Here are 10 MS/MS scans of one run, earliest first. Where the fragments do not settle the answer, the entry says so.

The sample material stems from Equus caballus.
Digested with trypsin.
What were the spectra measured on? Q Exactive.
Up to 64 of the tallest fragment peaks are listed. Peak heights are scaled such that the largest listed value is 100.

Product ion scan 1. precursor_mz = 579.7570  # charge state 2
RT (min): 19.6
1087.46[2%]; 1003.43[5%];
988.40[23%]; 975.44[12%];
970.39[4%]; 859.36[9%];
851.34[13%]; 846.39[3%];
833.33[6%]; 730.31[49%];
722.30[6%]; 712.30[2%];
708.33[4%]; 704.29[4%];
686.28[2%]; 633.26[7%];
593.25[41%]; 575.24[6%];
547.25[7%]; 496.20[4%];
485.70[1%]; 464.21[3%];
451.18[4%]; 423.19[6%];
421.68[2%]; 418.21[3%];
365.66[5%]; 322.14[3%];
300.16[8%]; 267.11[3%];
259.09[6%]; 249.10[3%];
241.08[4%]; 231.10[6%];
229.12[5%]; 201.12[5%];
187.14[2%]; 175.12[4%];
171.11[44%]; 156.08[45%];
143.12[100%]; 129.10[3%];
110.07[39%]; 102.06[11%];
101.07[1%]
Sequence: AVEEPPQTEH with a sodium ion in place of a proton (+21.982 Da) (unlocalised)
Certainty: fairly confident
What each peak is:
- y(1), 156.08
- y(5), 633.26
- y(6), 730.31
- y(6)^2+, 365.66
- y(7), 859.36
- y(8), 988.40
- y(9), 1087.46
- b(2), 171.11
- b(3), 300.16
- b(9), 1003.43
- y(6)-H2O, 712.30
- y(8)-H2O, 970.39
- y(8)-H2O^2+, 485.70
- a(2), 143.12
- a(9), 975.44
- internal VE-CO, 201.12
- internal VE, 229.12
- internal EE-CO, 231.10
- internal EE-H2O, 241.08
- internal EE, 259.09
- internal PPQTE[Cation:Na], 575.24
- Q immonium, 101.07
- E immonium, 102.06
- H immonium, 110.07

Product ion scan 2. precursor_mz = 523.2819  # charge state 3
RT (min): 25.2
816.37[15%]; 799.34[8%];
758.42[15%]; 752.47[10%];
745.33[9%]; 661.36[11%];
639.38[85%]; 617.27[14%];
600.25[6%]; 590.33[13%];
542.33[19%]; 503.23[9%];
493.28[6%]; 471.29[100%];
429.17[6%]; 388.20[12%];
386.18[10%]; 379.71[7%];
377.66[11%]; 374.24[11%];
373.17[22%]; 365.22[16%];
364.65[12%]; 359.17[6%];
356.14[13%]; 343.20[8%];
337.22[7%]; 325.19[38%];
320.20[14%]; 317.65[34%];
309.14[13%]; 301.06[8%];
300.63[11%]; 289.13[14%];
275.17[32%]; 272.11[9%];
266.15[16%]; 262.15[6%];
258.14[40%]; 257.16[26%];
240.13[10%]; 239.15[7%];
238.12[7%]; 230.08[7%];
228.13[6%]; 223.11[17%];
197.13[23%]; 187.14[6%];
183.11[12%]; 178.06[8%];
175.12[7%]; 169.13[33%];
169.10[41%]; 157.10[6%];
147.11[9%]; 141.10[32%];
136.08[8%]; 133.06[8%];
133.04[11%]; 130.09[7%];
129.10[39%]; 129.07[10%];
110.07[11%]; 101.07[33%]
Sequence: C[Carbamidomethyl]KVN[Deamidated]NQALPAPVQK
Certainty: fairly confident
Not ruled out: C[Carbamidomethyl]KVNN[Deamidated]QALPAPVQK (doubtful)
Mods: carbamidomethylation on C1 and deamidation on N4; Chemical formula: C67H114N20O21S; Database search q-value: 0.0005; Order not fixed by the main ion series: C1-K2
What each peak is under the best match:
- y(1), 147.11
- y(2), 275.17
- y(3), 374.24
- y(4), 471.29
- y(5), 542.33
- y(6), 639.38
- y(6)^2+, 320.20
- y(7), 752.47
- b(2), 289.13
- b(3), 388.20
- b(4), 503.23
- b(5), 617.27
- b(5)^2+, 309.14
- b(6), 745.33
- b(6)^2+, 373.17
- b(7), 816.37
- y(1)-H2O, 129.10
- y(1)-NH3, 130.09
- y(2)-H2O, 257.16
- y(2)-NH3, 258.14
- b(2)-NH3, 272.11
- b(5)-NH3, 600.25
- b(5)-NH3^2+, 300.63
- b(6)-NH3^2+, 364.65
- b(7)-NH3, 799.34
- a(1), 133.04
- internal PA-CO, 141.10
- internal PA, 169.10
- internal PV-CO, 169.13
- internal PV, 197.13
- internal VQ, 228.13
- internal N[Deamidated]N, 230.08
- internal PAP, 266.15
- internal PVQ, 325.19
- internal KVN[Deamidated], 343.20
- internal PAPV, 365.22
- internal N[Deamidated]NQA, 429.17
- internal PAPVQ, 493.28
- Q immonium, 101.07

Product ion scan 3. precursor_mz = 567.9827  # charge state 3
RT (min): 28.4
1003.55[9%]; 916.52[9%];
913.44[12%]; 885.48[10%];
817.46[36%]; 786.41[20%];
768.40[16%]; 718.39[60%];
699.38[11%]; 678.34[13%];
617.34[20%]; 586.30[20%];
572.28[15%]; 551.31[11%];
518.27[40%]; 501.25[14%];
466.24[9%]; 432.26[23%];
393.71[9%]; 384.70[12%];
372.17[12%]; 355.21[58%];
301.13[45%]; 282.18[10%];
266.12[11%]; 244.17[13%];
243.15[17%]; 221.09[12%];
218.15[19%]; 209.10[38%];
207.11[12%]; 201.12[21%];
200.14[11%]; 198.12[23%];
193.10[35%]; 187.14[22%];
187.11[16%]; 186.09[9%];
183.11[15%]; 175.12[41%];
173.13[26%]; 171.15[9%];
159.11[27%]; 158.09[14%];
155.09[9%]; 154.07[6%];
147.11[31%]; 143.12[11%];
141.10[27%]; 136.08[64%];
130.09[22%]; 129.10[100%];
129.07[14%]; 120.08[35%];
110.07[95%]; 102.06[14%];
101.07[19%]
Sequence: [Carbamidomethyl]-GKGQGTLSVVTVYHAK
Certainty: tentative
Not ruled out: GK[Carbamidomethyl]GQGTLSVVTVYHAK (doubtful)
What each peak is under the best match:
- y(1), 147.11
- y(2), 218.15
- y(3), 355.21
- y(4), 518.27
- y(5), 617.34
- y(6), 718.39
- y(7), 817.46
- y(8), 916.52
- y(9), 1003.55
- b(2), 243.15
- b(6), 586.30
- b(7), 699.38
- b(8), 786.41
- b(8)^2+, 393.71
- b(9), 885.48
- y(1)-H2O, 129.10
- y(1)-NH3, 130.09
- y(2)-H2O, 200.14
- y(2)-NH3, 201.12
- y(4)-NH3, 501.25
- b(8)-H2O, 768.40
- b(8)-H2O^2+, 384.70
- internal GQ-CO, 158.09
- internal SV-CO, 159.11
- internal GQ, 186.09
- internal SV, 187.11
- internal HA, 209.10
- internal YH, 301.13
- internal YHA, 372.17
- Q immonium, 101.07
- H immonium, 110.07
- Y immonium, 136.08

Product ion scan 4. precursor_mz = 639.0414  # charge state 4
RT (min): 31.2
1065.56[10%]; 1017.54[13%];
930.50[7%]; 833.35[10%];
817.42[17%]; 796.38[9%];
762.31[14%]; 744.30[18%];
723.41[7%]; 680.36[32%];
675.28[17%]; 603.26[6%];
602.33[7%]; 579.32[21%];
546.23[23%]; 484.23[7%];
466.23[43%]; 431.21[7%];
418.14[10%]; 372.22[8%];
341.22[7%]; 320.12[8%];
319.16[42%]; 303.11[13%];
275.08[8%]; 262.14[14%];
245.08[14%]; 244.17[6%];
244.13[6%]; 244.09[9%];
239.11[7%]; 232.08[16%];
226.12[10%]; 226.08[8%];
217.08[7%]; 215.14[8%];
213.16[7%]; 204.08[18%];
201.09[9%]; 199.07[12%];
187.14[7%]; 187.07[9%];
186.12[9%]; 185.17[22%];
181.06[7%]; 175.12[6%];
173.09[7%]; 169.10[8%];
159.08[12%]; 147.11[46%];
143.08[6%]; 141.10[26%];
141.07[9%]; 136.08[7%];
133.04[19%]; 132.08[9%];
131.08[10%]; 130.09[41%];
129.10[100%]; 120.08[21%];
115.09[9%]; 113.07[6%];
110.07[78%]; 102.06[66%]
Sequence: KC[Carbamidomethyl]AADESAENC[Carbamidomethyl]DK[Carbamidomethyl]SLHTLFGDK
Certainty: tentative
Not ruled out: KC[Carbamidomethyl]AADESAENC[Carbamidomethyl]D[Carbamidomethyl]KSLHTLFGDK (doubtful)
What each peak is under the best match:
- y(1), 147.11
- y(2), 262.14
- y(3), 319.16
- y(4), 466.23
- y(5), 579.32
- y(6), 680.36
- y(7), 817.42
- y(8), 930.50
- y(9), 1017.54
- y(13)^2+, 796.38
- b(4), 431.21
- b(5), 546.23
- b(6), 675.28
- b(7), 762.31
- b(8), 833.35
- y(1)-H2O, 129.10
- y(1)-NH3, 130.09
- y(2)-H2O, 244.13
- b(7)-H2O, 744.30
- internal AA-CO, 115.09
- internal SA-CO, 131.08
- internal SA-H2O, 141.07
- internal AA, 143.08
- internal SA, 159.08
- internal AE-CO, 173.09
- internal AD, 187.07
- internal TL-CO, 187.14
- internal ES-H2O, 199.07
- internal AE, 201.09
- internal C[Carbamidomethyl]A-CO, 204.08
- internal TL, 215.14
- internal ES, 217.08
- internal EN-H2O, 226.08
- internal C[Carbamidomethyl]A, 232.08
- internal HT, 239.11
- internal EN, 244.09
- internal DE, 245.08
- internal NC[Carbamidomethyl], 275.08
- internal C[Carbamidomethyl]AA, 303.11
- internal FGD, 320.12
- internal C[Carbamidomethyl]AAD, 418.14
- E immonium, 102.06
- H immonium, 110.07
- F immonium, 120.08
- C(cam) immonium, 133.04

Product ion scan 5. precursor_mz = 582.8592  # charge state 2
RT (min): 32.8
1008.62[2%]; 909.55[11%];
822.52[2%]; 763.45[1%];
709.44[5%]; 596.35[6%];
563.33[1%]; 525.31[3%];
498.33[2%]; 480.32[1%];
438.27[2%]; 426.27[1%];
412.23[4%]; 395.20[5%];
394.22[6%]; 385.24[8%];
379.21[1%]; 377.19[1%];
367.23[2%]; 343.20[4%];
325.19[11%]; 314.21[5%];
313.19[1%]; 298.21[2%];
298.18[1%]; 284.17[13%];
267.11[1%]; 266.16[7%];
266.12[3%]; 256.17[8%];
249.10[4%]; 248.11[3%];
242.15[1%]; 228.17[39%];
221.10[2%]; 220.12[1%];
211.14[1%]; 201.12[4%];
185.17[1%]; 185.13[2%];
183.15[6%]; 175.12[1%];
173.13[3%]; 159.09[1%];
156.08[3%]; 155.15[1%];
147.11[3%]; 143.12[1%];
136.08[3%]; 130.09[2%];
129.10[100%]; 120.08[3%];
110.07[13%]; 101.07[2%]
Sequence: [Carbamidomethyl]-VVSILAIQHK
Certainty: fairly confident
Mods: carbamidomethylation on the N-terminus; Chemical formula: C53H93N15O14; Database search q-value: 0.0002; Order not fixed by the main ion series: none
What each peak is:
- y(1), 147.11
- y(2), 284.17
- y(3), 412.23
- y(4), 525.31
- y(5), 596.35
- y(6), 709.44
- y(7), 822.52
- y(8), 909.55
- y(9), 1008.62
- b(2), 256.17
- b(3), 343.20
- y(1)-NH3, 130.09
- y(2)-H2O, 266.16
- y(3)-H2O, 394.22
- y(3)-NH3, 395.20
- b(3)-H2O, 325.19
- b(4)-H2O, 438.27
- a(1), 129.10
- a(2), 228.17
- internal SI-CO, 173.13
- internal LA, 185.13
- internal SI, 201.12
- internal IQ, 242.15
- internal QH, 266.12
- internal ILA, 298.21
- internal AIQ, 313.19
- internal SIL, 314.21
- internal IQH, 379.21
- internal SILA, 385.24
- internal LAIQ, 426.27
- Q immonium, 101.07
- H immonium, 110.07

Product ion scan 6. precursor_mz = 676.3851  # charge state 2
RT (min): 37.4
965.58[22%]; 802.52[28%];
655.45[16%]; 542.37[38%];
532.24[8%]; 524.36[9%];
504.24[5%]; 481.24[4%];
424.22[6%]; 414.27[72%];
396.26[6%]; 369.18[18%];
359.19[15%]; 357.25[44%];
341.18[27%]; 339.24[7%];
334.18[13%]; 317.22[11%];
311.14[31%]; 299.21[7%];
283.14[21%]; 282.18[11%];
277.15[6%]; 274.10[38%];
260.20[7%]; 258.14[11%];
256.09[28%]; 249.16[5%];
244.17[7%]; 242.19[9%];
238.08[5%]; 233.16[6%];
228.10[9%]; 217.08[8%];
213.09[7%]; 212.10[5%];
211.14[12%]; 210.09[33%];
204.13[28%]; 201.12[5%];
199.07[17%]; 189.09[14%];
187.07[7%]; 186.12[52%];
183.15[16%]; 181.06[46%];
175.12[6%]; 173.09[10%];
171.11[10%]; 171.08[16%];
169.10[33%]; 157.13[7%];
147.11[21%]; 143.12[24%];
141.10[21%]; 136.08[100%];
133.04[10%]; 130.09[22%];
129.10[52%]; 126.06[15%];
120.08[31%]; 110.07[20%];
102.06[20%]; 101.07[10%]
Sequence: ESGLYFIK[Carbamidomethyl]PLK
Certainty: leaning
What each peak is:
- y(1), 147.11
- y(2), 260.20
- y(3), 357.25
- y(4), 542.37
- y(5), 655.45
- y(6), 802.52
- y(7), 965.58
- b(2), 217.08
- b(3), 274.10
- y(1)-H2O, 129.10
- y(1)-NH3, 130.09
- y(2)-H2O, 242.19
- y(3)-H2O, 339.24
- y(4)-H2O, 524.36
- b(2)-H2O, 199.07
- b(3)-H2O, 256.09
- b(4)-H2O, 369.18
- b(5)-H2O, 532.24
- a(1), 102.06
- a(2), 189.09
- internal SGL, 258.14
- internal GLY, 334.18
- internal IK[Carbamidomethyl]P, 396.26
- internal LYF, 424.22
- internal GLYF, 481.24
- F immonium, 120.08
- Y immonium, 136.08

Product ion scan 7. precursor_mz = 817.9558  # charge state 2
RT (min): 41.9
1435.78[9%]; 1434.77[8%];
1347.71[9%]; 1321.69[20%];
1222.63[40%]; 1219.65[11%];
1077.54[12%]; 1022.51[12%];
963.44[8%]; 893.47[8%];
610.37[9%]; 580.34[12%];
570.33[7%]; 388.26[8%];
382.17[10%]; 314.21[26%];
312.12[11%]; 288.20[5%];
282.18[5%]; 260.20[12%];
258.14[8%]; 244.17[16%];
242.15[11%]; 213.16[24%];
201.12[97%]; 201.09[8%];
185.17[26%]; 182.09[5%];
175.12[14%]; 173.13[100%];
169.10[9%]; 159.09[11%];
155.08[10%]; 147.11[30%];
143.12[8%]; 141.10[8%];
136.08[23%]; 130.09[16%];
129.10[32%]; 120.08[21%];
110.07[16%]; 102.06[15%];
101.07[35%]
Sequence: TVIVSIETPDGIQIK, carrying a sodium ion in place of a proton (+21.982 Da) at an undetermined site
Certainty: fairly confident
What each peak is:
- y(1), 147.11
- y(2), 260.20
- y(3), 388.26
- y(8), 893.47
- y(9), 1022.51
- y(11), 1222.63
- y(12), 1321.69
- y(13), 1434.77
- b(2), 201.12
- b(3), 314.21
- b(10), 1077.54
- y(1)-H2O, 129.10
- y(1)-NH3, 130.09
- a(2), 173.13
- internal VI-CO, 185.17
- internal VI, 213.16
- internal IQ, 242.15
- Q immonium, 101.07
- E immonium, 102.06
- y(13) isotope, 1435.78

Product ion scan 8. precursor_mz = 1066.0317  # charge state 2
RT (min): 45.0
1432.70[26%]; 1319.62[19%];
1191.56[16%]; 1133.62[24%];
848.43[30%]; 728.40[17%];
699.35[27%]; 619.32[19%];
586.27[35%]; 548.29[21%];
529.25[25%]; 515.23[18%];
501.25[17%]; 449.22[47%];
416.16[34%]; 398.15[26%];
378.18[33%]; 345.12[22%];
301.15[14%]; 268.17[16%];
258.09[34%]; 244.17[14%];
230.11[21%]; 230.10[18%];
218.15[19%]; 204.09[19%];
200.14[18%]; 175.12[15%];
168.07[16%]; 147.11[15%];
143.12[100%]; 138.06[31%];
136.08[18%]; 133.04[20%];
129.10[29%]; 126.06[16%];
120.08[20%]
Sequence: [Carbamidomethyl]-IPC[Carbamidomethyl]SALLQDDITQAVAC[Carbamidomethyl]AK
Certainty: tentative
What each peak is:
- y(1), 147.11
- y(2), 218.15
- y(3), 378.18
- y(4), 449.22
- y(5), 548.29
- y(6), 619.32
- y(8), 848.43
- y(11), 1191.56
- y(12), 1319.62
- y(13), 1432.70
- b(2), 268.17
- b(4), 515.23
- b(5), 586.27
- b(6), 699.35
- y(1)-H2O, 129.10
- y(2)-H2O, 200.14
- a(1), 143.12
- internal PC[Carbamidomethyl]-CO, 230.10
- internal TQ, 230.11
- internal PC[Carbamidomethyl], 258.09
- internal TQA, 301.15
- internal PC[Carbamidomethyl]S, 345.12
- internal PC[Carbamidomethyl]SA, 416.16
- internal PC[Carbamidomethyl]SAL, 529.25
- C(cam) immonium, 133.04

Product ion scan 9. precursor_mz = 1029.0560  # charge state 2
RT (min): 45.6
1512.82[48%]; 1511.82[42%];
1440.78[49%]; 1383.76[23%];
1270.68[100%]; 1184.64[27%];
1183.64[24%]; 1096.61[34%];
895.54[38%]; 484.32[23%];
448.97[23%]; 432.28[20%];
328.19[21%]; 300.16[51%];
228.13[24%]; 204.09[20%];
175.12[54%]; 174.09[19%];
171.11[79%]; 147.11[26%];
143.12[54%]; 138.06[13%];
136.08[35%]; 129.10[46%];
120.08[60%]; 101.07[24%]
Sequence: GLEEQVSTLKGQLQQELR via the M+1 peak
Certainty: doubtful
Not ruled out: QVLM[Oxidation]QARPNETLENKLR via the M+1 peak (doubtful)
What each peak is under the best match:
- y(1), 175.12
- b(2), 171.11
- b(3), 300.16
- b(12), 1270.68
- b(13), 1383.76
- b(14), 1511.82
- a(2), 143.12
- internal QV, 228.13
- Q immonium, 101.07
- b(14) isotope, 1512.82

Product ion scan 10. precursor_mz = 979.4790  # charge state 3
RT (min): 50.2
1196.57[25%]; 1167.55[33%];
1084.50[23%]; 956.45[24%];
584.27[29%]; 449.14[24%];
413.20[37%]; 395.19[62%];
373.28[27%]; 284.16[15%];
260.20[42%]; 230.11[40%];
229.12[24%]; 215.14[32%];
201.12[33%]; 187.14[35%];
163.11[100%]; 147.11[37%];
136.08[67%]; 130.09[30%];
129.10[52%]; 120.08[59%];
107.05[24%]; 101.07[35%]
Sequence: VEEIHSNFQTLISEINNC[Carbamidomethyl]SNAYILK
Certainty: fairly confident
Mods: carbamidomethylation on C18; Chemical formula: C128H202N34O43S; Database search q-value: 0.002; Order not fixed by the main ion series: V1-E2, E3-F8, T10-I15, N16-Y22
What each peak is:
- y(1), 147.11
- y(2), 260.20
- y(3), 373.28
- y(3)^2+, 187.14
- y(10), 1196.57
- b(2), 229.12
- b(8), 956.45
- b(9), 1084.50
- y(1)-H2O, 129.10
- y(1)-NH3, 130.09
- b(10)-H2O, 1167.55
- b(10)-H2O^2+, 584.27
- a(2), 201.12
- internal TL, 215.14
- internal QT, 230.11
- Q immonium, 101.07
- F immonium, 120.08
- Y immonium, 136.08